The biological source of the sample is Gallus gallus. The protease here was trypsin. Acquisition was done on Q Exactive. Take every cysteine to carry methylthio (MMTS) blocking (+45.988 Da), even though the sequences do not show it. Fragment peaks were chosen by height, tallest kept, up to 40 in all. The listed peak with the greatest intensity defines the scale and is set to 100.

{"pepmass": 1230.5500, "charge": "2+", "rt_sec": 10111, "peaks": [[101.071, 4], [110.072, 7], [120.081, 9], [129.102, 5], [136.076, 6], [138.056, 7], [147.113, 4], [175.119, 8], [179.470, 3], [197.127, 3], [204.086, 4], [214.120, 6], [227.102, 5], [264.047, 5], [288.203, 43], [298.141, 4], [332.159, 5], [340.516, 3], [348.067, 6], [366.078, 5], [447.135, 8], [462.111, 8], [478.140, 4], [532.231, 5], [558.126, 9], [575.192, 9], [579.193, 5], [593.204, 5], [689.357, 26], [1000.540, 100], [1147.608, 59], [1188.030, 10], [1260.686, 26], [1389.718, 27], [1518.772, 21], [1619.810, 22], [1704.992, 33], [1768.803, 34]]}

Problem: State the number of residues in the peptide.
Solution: Peptide length = 22 residues.

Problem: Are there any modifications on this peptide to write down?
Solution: None to report.

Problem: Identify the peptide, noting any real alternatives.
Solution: {"VNCDTLCTEEIFPTIGAGTDLR": "very high"}

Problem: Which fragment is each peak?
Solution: 1000.540: y10 | 1147.608: y11 | 288.203: y2 | 1768.803: y16 | 1389.718: y13 | 1260.686: y12 | 689.357: y7 | 1619.810: y15 | 1518.772: y14 | 120.081: imm(F) | 175.119: y1 | 348.067: internal CDT-H2O | 214.120: b2 | 579.193: b5 | 264.047: internal NC | 366.078: internal CDT | 478.140: b4